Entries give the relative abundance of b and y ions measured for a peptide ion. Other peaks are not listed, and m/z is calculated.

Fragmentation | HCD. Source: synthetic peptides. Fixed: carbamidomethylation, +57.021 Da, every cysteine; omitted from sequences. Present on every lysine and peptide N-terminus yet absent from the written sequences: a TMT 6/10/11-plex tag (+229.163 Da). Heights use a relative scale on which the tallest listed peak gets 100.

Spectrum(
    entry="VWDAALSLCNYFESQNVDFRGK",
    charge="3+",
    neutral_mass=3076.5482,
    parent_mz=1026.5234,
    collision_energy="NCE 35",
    productMz=[295.203, 329.239, 368.737, 376.276, 426.250, 433.297, 515.318, 532.806, 589.398, 596.835, 630.345, 640.351, 701.382, 704.873, 736.467, 772.419, 778.407, 851.494, 859.939, 885.503, 916.960, 950.562, 972.535, 996.975, 1053.517, 1064.605, 1085.619, 1097.033, 1153.575, 1189.094, 1192.664, 1224.613, 1245.650, 1279.696, 1282.126, 1359.693, 1375.166, 1408.738, 1522.756, 1555.807, 1718.870, 1832.913],
    rel_int=[2, 65, 100, 41, 3, 25, 15, 4, 5, 3, 90, 23, 39, 4, 61, 63, 10, 13, 7, 47, 7, 8, 34, 11, 6, 14, 14, 15, 9, 8, 10, 20, 8, 26, 4, 10, 8, 16, 6, 12, 4, 4],
    ion=["y3^2+", "b1", "y4^2+", "y1", "y5^2+", "y2", "b2", "y7^2+", "y3", "y8^2+", "b3", "y9^2+", "b4", "y10^2+", "y4", "b5", "y11^2+", "y5", "y12^2+", "b6", "y13^2+", "y6", "b7", "y14^2+", "y15^2+", "y7", "b8", "y16^2+", "y17^2+", "y18^2+", "y8", "y19^2+", "b9", "y9", "y20^2+", "b10", "y21^2+", "y10", "b11", "y11", "y12", "y13"]
)

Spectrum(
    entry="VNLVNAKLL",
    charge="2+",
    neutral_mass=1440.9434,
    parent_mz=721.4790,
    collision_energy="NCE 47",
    productMz=[329.239, 443.282, 556.366, 557.363, 599.390, 602.444, 655.434, 673.481, 769.477, 787.524, 840.514, 886.592, 999.676, 1113.719],
    rel_int=[50, 100, 51, 9, 4, 10, 23, 9, 22, 7, 10, 5, 1, 2],
    ion=["b1", "b2", "b3", "y8^2+", "b7^2+", "y3", "b4", "y4", "b5", "y5", "b6", "y6", "y7", "y8"]
)

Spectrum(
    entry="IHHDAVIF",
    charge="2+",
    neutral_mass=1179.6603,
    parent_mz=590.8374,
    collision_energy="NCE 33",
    productMz=[166.086, 279.170, 343.254, 366.703, 402.222, 451.756, 480.313, 508.298, 617.372, 732.399, 803.436, 902.505],
    rel_int=[1, 5, 2, 51, 100, 52, 10, 5, 3, 3, 5, 5],
    ion=["y1", "y2", "b1", "b4^2+", "b5^2+", "b6^2+", "b2", "b7^2+", "b3", "b4", "b5", "b6"]
)

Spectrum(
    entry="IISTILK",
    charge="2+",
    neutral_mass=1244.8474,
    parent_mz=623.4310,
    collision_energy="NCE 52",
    productMz=[343.254, 376.276, 456.338, 489.360, 543.370, 602.444, 644.418, 703.492, 757.502, 790.524, 903.608],
    rel_int=[100, 51, 28, 29, 26, 5, 14, 3, 2, 4, 1],
    ion=["b1", "y1", "b2", "y2", "b3", "y3", "b4", "y4", "b5", "y5", "y6"]
)

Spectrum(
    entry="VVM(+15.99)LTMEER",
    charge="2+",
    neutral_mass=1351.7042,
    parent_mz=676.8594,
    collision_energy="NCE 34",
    productMz=[175.119, 304.162, 329.239, 428.307, 433.204, 564.245, 575.342, 665.292, 688.427, 778.376, 789.474, 920.515, 1024.480, 1049.557, 1178.600],
    rel_int=[71, 100, 74, 35, 5, 8, 10, 8, 7, 10, 10, 5, 6, 7, 4],
    ion=["y1", "y2", "b1", "b2", "y3", "y4", "b3", "y5", "b4", "y6", "b5", "b6", "y8", "b7", "b8"]
)

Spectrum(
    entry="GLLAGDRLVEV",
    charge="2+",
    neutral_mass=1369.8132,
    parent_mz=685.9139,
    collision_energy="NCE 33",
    productMz=[400.276, 456.777, 513.360, 562.853, 584.397, 615.382, 627.374, 756.445],
    rel_int=[20, 40, 20, 40, 20, 60, 100, 40],
    ion=["b2", "b7^2+", "b3", "b9^2+", "b4", "y5", "b10^2+", "b6"]
)